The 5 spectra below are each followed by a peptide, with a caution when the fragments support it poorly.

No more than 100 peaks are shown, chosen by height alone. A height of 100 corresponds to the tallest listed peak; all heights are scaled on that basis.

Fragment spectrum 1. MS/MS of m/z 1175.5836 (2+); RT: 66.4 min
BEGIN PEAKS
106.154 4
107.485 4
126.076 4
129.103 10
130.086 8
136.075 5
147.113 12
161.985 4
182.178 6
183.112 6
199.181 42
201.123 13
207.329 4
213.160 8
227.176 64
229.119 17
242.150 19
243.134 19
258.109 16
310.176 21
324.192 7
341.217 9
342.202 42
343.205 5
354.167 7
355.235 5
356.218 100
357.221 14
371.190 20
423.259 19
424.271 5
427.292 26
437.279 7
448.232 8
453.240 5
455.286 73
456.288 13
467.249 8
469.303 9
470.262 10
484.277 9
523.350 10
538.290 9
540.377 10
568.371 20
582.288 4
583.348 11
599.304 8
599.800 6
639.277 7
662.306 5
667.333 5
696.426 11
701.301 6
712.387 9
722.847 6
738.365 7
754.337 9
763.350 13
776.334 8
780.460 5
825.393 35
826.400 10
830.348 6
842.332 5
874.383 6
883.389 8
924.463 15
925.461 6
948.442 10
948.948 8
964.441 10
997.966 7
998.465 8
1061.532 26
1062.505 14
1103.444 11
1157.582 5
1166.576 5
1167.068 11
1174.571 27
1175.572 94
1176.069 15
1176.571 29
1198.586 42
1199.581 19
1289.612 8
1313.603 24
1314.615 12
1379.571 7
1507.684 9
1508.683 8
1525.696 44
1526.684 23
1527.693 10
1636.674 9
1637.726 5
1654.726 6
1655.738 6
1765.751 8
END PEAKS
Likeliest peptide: ILEVLQEPDN[Deamidated]HHVSAEDLYK (confidence 99%)
Precursor error: +1.6 ppm | Share of listed intensity explained: 72% | Bonds covered: 17 of 19 | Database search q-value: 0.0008 | Precursor neutral mass: 2349.153 Da
Interpreted peaks: y1-18 129.103, y1-17 130.086, immonium Y 136.075, y1 147.113, a2 199.181, int(EV-28) 201.123, int(VL) 213.160, b2 227.176, int(EV) 229.119, int(LQ) 242.150, int(LE) 243.134, int(QE) 258.109, y2 310.176, int(LEV-18) 324.192, int(VLQ) 341.217, int(LEV) 342.202, int(LEV) iso1 343.205, b3 356.218, b3 iso1 357.221, int(LQE) 371.190, y3 423.259, a4 427.292, b4-18 437.279, b4 455.286, b4 iso1 456.288, int(EVLQ) 470.262, y4 538.290, a5 540.377, b5 568.371, y5 667.333, b6 696.426, int(PDN[Deamidated]HHV) 701.301, y6 738.365, y13-18(2+) 754.337, y13(2+) 763.350, y7 825.393, y7 iso1 826.400, y15-17(2+) 883.389, y8 924.463, y8 iso1 925.461, y16(2+) 948.442, y16(2+) iso1 948.948, b17(2+) 964.441, y17(2+) 997.966, y17(2+) iso1 998.465, y9 1061.532, y18(2+) 1062.505, precursor-18(2+) 1166.576, precursor-17(2+) 1167.068, y10 1198.586, y10 iso1 1199.581, b11 1289.612, y11 1313.603, y11 iso1 1314.615, y13-18 1507.684, y13-18 iso1 1508.683, y13 1525.696, y14-17 1637.726, y14 1654.726, y14 iso1 1655.738, y15-17 1765.751

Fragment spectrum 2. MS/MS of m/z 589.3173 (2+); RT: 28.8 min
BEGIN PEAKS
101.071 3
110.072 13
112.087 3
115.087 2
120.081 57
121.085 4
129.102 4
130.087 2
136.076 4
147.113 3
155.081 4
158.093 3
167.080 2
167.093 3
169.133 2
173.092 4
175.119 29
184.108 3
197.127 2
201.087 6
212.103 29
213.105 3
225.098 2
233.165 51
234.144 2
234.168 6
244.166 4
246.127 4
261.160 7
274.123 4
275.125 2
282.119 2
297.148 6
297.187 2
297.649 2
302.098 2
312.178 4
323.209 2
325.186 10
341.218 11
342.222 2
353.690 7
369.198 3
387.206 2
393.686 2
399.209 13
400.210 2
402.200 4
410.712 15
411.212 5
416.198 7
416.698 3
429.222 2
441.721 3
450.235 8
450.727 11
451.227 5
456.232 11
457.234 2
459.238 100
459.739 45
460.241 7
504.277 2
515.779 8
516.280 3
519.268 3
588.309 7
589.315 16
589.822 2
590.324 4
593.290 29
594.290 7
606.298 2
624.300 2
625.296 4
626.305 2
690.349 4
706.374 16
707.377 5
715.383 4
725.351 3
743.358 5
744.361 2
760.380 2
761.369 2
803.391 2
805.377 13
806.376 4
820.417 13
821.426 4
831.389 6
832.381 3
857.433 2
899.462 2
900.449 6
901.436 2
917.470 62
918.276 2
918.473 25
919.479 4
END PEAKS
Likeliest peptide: FLPNLH[Carbamidomethyl]SHR (confidence 60%); else FLPNLHSH[Carbamidomethyl]R (confidence 10%); else other (confidence 30%)
These differ only in where the modification sits.
Precursor neutral mass: 1176.620 Da
Interpreted peaks, taking the likeliest candidate: immonium H 110.072, immonium R-17 112.087, immonium F 120.081, immonium F iso1 121.085, y1-17 158.093, y1 175.119, int(PN-28) 184.108, int(PN) 212.103, int(PN) iso1 213.105, int(SH) 225.098, a2 233.165, a2 iso1 234.168, b2 261.160, int(H[Carbamidomethyl]S) 282.119, y4(2+) 297.148, y4(2+) iso1 297.649, y2 312.178, int(LPN) 325.186, y5(2+) 353.690, y3 399.209, y3 iso1 400.210, y6-17(2+) 402.200, y6(2+) 410.712, y6(2+) iso1 411.212, y7-18(2+) 450.235, y7-17(2+) 450.727, y7-17(2+) iso1 451.227, y7(2+) 459.238, y7(2+) iso1 459.739, y7(2+) iso2 460.241, y8(2+) 515.779, y8(2+) iso1 516.280, int(PNLH[Carbamidomethyl]) 519.268, precursor(2+) 589.315, precursor(2+) iso1 589.822, y4 593.290, y4 iso1 594.290, int(PNLH[Carbamidomethyl]S) 606.298, y5 706.374, y5 iso1 707.377, int(PNLH[Carbamidomethyl]SH) 743.358, int(PNLH[Carbamidomethyl]SH) iso1 744.361, y6-17 803.391, y6 820.417, y6 iso1 821.426, y7-18 899.462, y7-17 900.449, y7 917.470, y7 iso1 918.473, y7 iso2 919.479

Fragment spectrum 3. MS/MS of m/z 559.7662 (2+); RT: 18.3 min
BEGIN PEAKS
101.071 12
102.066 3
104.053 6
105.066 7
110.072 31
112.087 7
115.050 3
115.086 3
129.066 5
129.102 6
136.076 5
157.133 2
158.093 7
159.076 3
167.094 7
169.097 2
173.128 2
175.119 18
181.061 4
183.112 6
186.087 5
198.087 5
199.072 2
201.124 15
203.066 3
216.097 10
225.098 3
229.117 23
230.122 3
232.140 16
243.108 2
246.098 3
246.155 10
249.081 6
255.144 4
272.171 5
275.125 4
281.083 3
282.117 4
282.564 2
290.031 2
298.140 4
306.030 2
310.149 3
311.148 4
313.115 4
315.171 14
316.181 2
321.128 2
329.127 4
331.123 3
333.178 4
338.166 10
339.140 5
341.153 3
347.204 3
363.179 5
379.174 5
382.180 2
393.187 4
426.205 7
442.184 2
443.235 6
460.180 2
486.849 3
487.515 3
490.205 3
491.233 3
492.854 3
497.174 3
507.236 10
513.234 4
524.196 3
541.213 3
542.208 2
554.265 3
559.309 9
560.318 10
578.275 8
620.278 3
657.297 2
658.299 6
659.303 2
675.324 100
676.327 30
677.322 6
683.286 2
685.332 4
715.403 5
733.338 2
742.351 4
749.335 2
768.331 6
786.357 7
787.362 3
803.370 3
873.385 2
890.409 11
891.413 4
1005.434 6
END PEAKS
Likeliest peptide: LN[Deamidated]SQPAC[Carbamidomethyl]TAR (confidence 99%)
Precursor error: -0.7 ppm | Share of listed intensity explained: 54% | Bonds covered: 9 of 9 | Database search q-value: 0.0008 | Precursor neutral mass: 1117.518 Da
Interpreted peaks: immonium Q 101.071, immonium R-17 112.087, y1-17 158.093, int(PA) 169.097, y1 175.119, int(SQ-18) 198.087, a2 201.124, int(N[Deamidated]S) 203.066, int(SQ) 216.097, b2 229.117, b2 iso1 230.122, y2 246.155, b3-18 298.140, int(N[Deamidated]SQ-18) 313.115, int(PAC[Carbamidomethyl]) 329.127, int(N[Deamidated]SQ) 331.123, y6(2+) 338.166, y3 347.204, y7-18(2+) 393.187, b4-18 426.205, y4-17 490.205, y4 507.236, y5 578.275, y6-17 658.299, y6-17 iso1 659.303, y6 675.324, y6 iso1 676.327, y7-17 786.357, y7-17 iso1 787.362, y7 803.370, b8 873.385, y8 890.409, y8 iso1 891.413, y9 1005.434

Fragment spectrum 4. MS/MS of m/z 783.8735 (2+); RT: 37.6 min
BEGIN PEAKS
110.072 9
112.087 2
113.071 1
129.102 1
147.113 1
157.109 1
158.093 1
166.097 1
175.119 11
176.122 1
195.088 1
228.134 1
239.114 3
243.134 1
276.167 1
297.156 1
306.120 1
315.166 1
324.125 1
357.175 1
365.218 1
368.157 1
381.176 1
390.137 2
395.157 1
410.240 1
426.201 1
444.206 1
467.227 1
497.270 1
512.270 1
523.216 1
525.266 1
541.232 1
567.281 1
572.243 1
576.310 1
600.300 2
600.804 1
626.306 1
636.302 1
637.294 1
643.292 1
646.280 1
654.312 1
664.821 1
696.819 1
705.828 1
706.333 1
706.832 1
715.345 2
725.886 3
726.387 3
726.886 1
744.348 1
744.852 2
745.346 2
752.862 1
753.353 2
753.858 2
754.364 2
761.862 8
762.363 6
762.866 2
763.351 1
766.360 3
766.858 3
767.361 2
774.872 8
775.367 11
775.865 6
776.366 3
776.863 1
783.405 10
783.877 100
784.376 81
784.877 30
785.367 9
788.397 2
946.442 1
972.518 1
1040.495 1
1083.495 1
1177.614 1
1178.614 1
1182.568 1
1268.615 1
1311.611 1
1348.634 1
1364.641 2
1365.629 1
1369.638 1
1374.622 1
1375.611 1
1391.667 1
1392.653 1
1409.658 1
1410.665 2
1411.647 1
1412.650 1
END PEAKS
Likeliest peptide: unidentified
Precursor neutral mass: 1565.732 Da

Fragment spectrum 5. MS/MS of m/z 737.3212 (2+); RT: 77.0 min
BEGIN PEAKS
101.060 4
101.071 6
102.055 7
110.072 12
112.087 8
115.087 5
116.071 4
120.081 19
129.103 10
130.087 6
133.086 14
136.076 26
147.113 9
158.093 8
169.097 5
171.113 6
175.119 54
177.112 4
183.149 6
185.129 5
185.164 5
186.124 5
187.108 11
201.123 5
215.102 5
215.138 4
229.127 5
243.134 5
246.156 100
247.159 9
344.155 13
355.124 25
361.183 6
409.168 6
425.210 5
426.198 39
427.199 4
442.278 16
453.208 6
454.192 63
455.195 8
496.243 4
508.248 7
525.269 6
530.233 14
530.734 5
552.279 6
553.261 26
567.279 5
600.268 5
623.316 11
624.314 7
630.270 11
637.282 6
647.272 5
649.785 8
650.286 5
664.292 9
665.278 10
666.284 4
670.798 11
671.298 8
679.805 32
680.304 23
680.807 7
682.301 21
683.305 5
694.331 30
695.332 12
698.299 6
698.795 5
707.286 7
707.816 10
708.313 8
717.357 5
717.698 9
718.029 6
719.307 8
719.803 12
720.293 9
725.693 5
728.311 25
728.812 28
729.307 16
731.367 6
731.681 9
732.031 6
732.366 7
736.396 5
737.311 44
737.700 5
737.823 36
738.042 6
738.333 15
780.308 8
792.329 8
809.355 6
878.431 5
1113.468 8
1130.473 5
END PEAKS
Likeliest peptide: unassigned
Precursor neutral mass: 1472.628 Da

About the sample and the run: Proteins were digested with trypsin. MS instrument: Q Exactive HF | fragmentation: HCD.